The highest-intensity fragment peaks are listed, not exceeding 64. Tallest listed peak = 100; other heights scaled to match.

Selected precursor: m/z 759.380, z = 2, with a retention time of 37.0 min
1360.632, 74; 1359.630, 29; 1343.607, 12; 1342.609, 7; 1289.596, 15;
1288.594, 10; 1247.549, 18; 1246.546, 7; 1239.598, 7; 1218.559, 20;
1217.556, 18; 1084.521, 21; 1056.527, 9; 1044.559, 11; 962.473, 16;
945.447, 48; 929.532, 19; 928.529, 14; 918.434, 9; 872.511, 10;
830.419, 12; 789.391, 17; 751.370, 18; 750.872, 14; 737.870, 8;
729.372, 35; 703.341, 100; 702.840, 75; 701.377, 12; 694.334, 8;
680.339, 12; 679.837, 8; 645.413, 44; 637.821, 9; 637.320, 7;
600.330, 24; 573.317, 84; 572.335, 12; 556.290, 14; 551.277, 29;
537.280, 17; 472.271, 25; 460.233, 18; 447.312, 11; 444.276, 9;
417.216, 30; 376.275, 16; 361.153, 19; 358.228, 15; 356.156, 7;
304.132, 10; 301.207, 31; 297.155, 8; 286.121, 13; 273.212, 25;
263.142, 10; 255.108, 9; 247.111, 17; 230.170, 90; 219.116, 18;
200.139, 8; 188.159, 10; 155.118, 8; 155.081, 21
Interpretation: [TMT6plex]-AGNQETDRPGML
Confidence: 99%
Modified residues: a TMT 6/10/11-plex tag on the N-terminus
Chemical formula: C59[13C]4H105N18[15N]O22S
Matched intensity: 47%
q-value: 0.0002
Source protein: Phospholipid scramblase (scramb1, Q9VT88)
Residues: 405-416
Organism: Drosophila melanogaster
Residues whose order the peaks leave open: P9-G10, M11-L12
Assignments: 230.170 is cleaved tag | 263.142 is y_2 | 273.212 is a_1 | 286.121 is internal PGM | 301.207 is b_1 | 358.228 is b_2 | 417.216 is y_4 | 444.276 is a_3 | 472.271 is b_3 | 551.277 is b_8 2+ | 556.290 is y_5-NH3 | 572.335 is a_4 | 573.317 is y_5 | 600.330 is b_4 | 701.377 is a_5 | 729.372 is b_5 | 750.872 is precursor-NH3 2+ | 751.370 is precursor-NH3 2+ 13C | 789.391 is y_7 | 830.419 is b_6 | 918.434 is y_8 | 945.447 is b_7 | 1084.521 is b_8-NH3 | 1217.556 is y_11 | 1218.559 is y_11 13C

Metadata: Sample organism: Drosophila melanogaster. Sample conditions: run type: fraction series; strain: w1118; material: thorax (skeletal muscle), male; mixed conditions: age 1 week and 8 weeks; fraction: 1. Protease for the digest: trypsin. Fragmentation: HCD; instrument: Orbitrap Fusion.